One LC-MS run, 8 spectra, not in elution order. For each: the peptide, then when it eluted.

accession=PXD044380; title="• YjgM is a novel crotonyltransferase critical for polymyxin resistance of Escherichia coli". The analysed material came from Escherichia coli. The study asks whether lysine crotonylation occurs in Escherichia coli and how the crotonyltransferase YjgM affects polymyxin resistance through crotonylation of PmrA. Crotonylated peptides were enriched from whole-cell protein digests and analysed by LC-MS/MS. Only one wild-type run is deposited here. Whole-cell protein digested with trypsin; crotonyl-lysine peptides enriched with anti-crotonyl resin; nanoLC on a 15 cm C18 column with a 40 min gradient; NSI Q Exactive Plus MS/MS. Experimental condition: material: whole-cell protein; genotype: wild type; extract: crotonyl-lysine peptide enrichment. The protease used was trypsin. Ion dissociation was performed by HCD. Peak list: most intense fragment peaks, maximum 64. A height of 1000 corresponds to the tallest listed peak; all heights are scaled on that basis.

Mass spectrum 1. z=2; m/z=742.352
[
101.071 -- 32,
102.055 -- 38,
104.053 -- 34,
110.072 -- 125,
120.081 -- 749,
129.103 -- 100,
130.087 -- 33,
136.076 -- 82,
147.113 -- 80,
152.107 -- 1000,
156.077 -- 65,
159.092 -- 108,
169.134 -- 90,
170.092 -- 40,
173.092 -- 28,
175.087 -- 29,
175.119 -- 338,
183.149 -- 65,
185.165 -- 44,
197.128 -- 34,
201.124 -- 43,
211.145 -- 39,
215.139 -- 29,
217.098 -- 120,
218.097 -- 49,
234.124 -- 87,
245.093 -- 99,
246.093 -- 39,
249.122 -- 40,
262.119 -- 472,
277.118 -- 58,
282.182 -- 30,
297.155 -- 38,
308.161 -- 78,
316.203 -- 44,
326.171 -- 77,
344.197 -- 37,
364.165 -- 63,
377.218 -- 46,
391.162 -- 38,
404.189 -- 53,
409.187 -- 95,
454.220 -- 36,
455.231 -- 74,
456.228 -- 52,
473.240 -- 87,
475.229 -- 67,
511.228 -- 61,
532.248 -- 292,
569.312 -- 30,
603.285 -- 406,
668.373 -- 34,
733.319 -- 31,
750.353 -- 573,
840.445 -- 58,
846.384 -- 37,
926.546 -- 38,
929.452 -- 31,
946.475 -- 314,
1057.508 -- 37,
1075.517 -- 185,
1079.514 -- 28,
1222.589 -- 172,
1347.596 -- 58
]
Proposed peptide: FNFEK[Crotonyl]FAGANDR
Est. probability: 99%
Fragment assignments:
102.055,Imm-E
120.081,Imm-F
175.119,y1
234.124,a2
245.093,b2-17
249.122,internal FE-28
262.119,b2
277.118,internal FE
308.161,internal EK[Crotonyl]-18
316.203,internal K[Crotonyl]F-28
326.171,internal EK[Crotonyl]
344.197,internal K[Crotonyl]F
391.162,internal NFE
404.189,y3
409.187,b3
455.231,internal FEK[Crotonyl]-18
473.240,internal FEK[Crotonyl]
475.229,y4
532.248,y5
603.285,y6
750.353,y7
929.452,y8-17
946.475,y8
1057.508,y9-18
1075.517,y9
1222.589,y10
Recorded at 34.2 min

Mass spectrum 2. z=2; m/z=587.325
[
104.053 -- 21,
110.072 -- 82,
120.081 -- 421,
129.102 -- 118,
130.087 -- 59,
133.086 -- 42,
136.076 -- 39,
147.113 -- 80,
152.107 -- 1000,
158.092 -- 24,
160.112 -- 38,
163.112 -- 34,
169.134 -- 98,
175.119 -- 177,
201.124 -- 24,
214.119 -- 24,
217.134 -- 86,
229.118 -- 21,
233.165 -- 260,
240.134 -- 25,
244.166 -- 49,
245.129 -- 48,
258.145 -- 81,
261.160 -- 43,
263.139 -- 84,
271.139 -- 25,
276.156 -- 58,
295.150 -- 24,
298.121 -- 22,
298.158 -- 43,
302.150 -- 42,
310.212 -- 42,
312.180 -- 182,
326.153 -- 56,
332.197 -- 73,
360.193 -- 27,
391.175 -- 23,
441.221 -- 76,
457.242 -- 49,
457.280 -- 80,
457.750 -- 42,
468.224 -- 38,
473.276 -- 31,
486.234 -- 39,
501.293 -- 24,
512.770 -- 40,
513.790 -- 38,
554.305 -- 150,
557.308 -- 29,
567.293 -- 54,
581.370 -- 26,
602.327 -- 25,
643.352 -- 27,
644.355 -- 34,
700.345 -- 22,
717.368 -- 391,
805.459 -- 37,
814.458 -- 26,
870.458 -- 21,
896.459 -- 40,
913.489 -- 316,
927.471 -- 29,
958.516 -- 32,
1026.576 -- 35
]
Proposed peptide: FLK[Crotonyl]YLEHR
Est. probability: 99%
Fragment assignments:
110.072,Imm-H
120.081,Imm-F
136.076,Imm-Y
158.092,y1-17
175.119,y1
233.165,a2
261.160,b2
295.150,y2-17
310.212,internal LK[Crotonyl]
312.180,y2
332.197,internal K[Crotonyl]Y-28
360.193,internal K[Crotonyl]Y
441.221,y3
457.280,b3
473.276,internal LK[Crotonyl]Y
513.790,y7(2+)
554.305,y4
700.345,y5-17
717.368,y5
896.459,y6-17
913.489,y6
1026.576,y7
Recorded at 19.1 min

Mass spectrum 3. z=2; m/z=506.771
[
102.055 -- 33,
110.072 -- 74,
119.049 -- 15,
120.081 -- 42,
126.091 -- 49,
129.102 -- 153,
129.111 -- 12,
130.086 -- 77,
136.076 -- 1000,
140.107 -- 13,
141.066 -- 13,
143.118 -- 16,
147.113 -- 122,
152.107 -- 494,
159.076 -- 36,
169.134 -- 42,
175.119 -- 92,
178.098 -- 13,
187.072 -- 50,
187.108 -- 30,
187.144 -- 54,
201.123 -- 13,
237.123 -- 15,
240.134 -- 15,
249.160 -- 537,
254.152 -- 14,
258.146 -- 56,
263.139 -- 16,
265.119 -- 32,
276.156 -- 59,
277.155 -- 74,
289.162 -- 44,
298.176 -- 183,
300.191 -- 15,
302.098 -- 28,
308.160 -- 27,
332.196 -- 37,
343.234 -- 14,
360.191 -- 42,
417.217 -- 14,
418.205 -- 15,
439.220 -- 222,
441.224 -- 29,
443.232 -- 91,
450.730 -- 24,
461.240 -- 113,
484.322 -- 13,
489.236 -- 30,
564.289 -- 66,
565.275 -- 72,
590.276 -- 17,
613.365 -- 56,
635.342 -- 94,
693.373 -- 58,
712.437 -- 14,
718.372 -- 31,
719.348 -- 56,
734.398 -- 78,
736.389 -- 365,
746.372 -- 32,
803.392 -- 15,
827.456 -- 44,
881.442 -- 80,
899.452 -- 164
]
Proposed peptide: LYTK[Crotonyl]YEK
Est. probability: 99%
Fragment assignments:
102.055,Imm-E
129.102,y1-18
130.086,y1-17
136.076,Imm-Y
147.113,y1
237.123,internal YT-28
249.160,a2
258.146,y2-18
265.119,internal YT
276.156,y2
277.155,b2
298.176,internal TK[Crotonyl]
360.191,b3-18
439.220,y3
441.224,y6-18(2+)
443.232,internal YTK[Crotonyl]-18
461.240,internal YTK[Crotonyl]
489.236,internal K[Crotonyl]YE
635.342,y4
736.389,y5
881.442,y6-18
899.452,y6
Recorded at 9.8 min

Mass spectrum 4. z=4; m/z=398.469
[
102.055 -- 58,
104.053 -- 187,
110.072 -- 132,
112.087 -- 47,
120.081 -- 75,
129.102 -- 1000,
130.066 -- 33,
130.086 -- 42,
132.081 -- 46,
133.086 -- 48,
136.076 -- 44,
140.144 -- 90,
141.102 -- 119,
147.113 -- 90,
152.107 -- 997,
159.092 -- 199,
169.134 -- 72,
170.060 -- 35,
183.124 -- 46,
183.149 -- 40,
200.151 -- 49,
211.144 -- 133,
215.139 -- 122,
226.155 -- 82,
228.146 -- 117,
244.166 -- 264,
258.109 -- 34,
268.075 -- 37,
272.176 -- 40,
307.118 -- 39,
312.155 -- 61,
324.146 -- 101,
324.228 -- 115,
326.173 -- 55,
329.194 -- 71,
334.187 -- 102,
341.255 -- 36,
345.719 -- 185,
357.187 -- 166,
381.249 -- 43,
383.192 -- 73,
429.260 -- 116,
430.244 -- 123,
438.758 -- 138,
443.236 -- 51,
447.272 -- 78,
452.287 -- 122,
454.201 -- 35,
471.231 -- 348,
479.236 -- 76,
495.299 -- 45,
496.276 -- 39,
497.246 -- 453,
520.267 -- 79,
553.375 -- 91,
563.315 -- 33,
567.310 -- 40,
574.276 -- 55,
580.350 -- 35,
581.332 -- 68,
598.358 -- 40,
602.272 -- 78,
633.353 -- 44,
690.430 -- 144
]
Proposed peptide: RAENMLWHK[Crotonyl]LPK
Est. probability: 99%
Fragment assignments:
102.055,Imm-E
104.053,Imm-M
110.072,Imm-H
112.087,Imm-R-17
129.102,y1-18
130.086,y1-17
147.113,y1
159.092,Imm-W
200.151,a2
226.155,y2-18
228.146,b2
244.166,y2
329.194,a3
345.719,y5(2+)
357.187,b3
430.244,y6-17(2+)
438.758,y6(2+)
443.236,a4
447.272,internal HK[Crotonyl]L
454.201,b4-17
471.231,b4
495.299,y7(2+)
520.267,internal WHK[Crotonyl]
553.375,y4
574.276,a5
602.272,b5
633.353,internal LWHK[Crotonyl]
690.430,y5
Recorded at 22.7 min

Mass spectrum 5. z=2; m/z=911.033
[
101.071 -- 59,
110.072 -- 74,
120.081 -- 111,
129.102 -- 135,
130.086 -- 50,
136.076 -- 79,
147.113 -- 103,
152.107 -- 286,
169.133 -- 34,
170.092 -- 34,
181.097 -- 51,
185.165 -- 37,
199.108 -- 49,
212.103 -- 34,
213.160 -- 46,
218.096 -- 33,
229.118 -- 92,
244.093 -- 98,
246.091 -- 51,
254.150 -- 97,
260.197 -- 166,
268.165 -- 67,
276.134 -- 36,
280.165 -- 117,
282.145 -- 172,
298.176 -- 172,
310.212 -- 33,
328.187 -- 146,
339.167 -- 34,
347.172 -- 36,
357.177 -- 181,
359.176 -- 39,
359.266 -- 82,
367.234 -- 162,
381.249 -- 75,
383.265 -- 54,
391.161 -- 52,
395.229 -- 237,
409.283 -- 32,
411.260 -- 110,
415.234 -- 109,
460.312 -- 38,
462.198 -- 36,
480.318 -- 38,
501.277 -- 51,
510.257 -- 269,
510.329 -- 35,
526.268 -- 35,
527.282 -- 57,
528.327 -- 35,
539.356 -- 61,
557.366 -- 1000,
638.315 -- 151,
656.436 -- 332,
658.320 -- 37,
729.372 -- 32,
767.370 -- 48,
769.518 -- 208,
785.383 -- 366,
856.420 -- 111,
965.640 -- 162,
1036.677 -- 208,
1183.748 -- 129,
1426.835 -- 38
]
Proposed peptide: [Gln->pyro-Glu]-QAVLDQFAK[Crotonyl]IVPTVLK
Est. probability: 99%
Fragment assignments:
101.071,Imm-Q
120.081,Imm-F
129.102,y1-18
130.086,y1-17
147.113,y1
181.097,internal PT-18
185.165,internal VL-28
199.108,internal PT
213.160,internal VL
229.118,internal LD
244.093,internal DQ
254.150,a3
260.197,y2
268.165,internal AK[Crotonyl]
276.134,internal QF
280.165,internal VPT-18
282.145,b3
298.176,internal VPT
310.212,internal K[Crotonyl]I
328.187,internal VLD
347.172,internal QFA
357.177,internal LDQ
359.266,y3
367.234,a4
381.249,internal AK[Crotonyl]I
391.161,internal DQF
395.229,b4
409.283,internal K[Crotonyl]IV
411.260,internal IVPT
415.234,internal FAK[Crotonyl]
460.312,y4
462.198,internal DQFA
480.318,internal AK[Crotonyl]IV
510.257,b5
510.329,y9-17(2+)
539.356,y5-18
557.366,y5
638.315,b6
656.436,y6
767.370,b7-18
769.518,y7
785.383,b7
856.420,b8
965.640,y8
1036.677,y9
1183.748,y10
1426.835,y12
Recorded at 56.1 min

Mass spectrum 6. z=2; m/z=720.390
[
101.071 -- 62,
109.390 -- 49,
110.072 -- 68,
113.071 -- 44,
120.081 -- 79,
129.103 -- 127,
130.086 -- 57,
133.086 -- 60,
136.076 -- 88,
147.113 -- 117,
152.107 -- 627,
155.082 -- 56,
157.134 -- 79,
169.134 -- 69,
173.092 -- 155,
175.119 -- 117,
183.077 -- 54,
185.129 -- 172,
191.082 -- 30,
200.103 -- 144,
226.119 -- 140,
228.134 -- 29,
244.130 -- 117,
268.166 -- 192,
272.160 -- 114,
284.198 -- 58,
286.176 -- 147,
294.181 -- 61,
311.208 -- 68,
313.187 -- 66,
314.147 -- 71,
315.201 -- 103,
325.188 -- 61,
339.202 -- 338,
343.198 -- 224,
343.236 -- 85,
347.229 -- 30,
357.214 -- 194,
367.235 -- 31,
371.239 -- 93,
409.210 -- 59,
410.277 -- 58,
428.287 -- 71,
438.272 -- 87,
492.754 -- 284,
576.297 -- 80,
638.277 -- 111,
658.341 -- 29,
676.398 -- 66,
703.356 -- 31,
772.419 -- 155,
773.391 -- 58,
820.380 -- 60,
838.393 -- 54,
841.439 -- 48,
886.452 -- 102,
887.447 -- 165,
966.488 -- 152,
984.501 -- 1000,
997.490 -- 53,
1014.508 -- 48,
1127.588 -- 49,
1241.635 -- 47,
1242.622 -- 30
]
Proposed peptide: IATAVPDK[Crotonyl]NDTVK
Est. probability: 99%
Fragment assignments:
129.103,y1-18
130.086,y1-17
147.113,y1
155.082,internal AT-18
157.134,a2
173.092,internal AT
185.129,b2
226.119,internal ATA-18
244.130,internal ATA
268.166,b3-18
272.160,internal TAV
286.176,b3
339.202,b4-18
343.198,internal ATAV
347.229,y3
357.214,b4
409.210,internal PDK[Crotonyl]
438.272,b5-18
492.754,y8(2+)
576.297,y5
638.277,internal PDK[Crotonyl]ND
772.419,y6
887.447,y7
966.488,y8-18
984.501,y8
Recorded at 13.7 min

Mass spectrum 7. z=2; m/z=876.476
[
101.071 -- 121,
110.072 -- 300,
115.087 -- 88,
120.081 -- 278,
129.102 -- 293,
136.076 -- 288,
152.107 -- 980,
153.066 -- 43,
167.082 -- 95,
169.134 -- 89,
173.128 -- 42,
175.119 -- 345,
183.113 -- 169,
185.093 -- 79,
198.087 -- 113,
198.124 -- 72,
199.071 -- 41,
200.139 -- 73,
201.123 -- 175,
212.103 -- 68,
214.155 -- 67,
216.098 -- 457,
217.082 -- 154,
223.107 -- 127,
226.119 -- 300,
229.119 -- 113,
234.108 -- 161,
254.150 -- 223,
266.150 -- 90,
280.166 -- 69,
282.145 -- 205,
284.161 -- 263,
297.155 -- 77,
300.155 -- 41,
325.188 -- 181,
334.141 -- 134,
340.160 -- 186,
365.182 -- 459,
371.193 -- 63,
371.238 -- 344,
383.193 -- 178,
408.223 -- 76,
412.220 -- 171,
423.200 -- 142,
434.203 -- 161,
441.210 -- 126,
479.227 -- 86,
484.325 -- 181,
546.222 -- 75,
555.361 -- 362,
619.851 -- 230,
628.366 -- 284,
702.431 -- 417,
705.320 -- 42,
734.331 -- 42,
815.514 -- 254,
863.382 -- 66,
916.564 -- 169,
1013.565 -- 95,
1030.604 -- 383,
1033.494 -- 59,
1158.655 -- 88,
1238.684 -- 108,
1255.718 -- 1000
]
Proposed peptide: [Gln->pyro-Glu]-QAVTNPQNTLFAIK[Crotonyl]R
Est. probability: 99%
Fragment assignments:
101.071,Imm-Q
120.081,Imm-F
173.128,internal VT-28
175.119,y1
183.113,internal VT-18
198.087,internal TN-18
198.124,internal PQ-28
201.123,internal VT
212.103,internal NP
216.098,internal TN
226.119,internal PQ
254.150,a3
282.145,b3
340.160,internal NPQ
365.182,b4-18
371.238,y2
383.193,b4
412.220,internal VTNP
441.210,internal TNPQ
479.227,b5-18
484.325,y3
555.361,y4
619.851,y10-17(2+)
628.366,y10(2+)
702.431,y5
705.320,b7-17
815.514,y6
916.564,y7
1030.604,y8
1033.494,b10-17
1158.655,y9
1238.684,y10-17
1255.718,y10
Recorded at 44.8 min

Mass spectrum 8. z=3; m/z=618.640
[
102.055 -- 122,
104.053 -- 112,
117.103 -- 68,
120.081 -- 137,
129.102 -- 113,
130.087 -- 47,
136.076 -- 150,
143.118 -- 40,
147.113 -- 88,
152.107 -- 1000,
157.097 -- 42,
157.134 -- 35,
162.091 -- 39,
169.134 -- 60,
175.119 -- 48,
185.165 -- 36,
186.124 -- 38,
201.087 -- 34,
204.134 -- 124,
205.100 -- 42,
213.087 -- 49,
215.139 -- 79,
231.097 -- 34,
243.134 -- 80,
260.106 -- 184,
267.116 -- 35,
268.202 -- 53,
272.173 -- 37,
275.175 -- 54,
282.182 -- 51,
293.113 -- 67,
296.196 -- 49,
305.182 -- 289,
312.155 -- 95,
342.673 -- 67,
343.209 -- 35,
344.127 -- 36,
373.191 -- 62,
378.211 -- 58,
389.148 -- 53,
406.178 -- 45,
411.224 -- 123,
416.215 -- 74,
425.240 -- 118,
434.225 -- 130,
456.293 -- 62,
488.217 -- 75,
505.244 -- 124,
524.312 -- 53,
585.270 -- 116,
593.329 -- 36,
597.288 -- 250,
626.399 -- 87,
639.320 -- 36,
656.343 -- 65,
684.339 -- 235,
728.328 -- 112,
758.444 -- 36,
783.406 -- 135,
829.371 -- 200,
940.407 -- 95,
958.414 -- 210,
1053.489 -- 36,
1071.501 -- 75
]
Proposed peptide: VC[Carbamidomethyl]LDK[Crotonyl]VIETMYETGK
Est. probability: 99%
Fragment assignments:
102.055,Imm-E
104.053,Imm-M
129.102,y1-18
130.087,y1-17
136.076,Imm-Y
147.113,y1
186.124,y2-18
204.134,y2
213.087,internal ET-18
215.139,internal IE-28
231.097,internal ET
243.134,internal IE
260.106,b2
268.202,internal K[Crotonyl]V-28
293.113,internal YE
296.196,internal K[Crotonyl]V
305.182,y3
312.155,internal DK[Crotonyl]
342.673,b5(2+)
373.191,b3
389.148,internal C[Carbamidomethyl]LD
411.224,internal DK[Crotonyl]V
416.215,y4-18
425.240,internal LDK[Crotonyl]
434.225,y4
488.217,b4
524.312,internal LDK[Crotonyl]V
585.270,internal C[Carbamidomethyl]LDK[Crotonyl]
597.288,y5
656.343,a5
684.339,b5
728.328,y6
783.406,b6
829.371,y7
940.407,y8-18
958.414,y8
1053.489,y9-18
1071.501,y9
Recorded at 46.5 min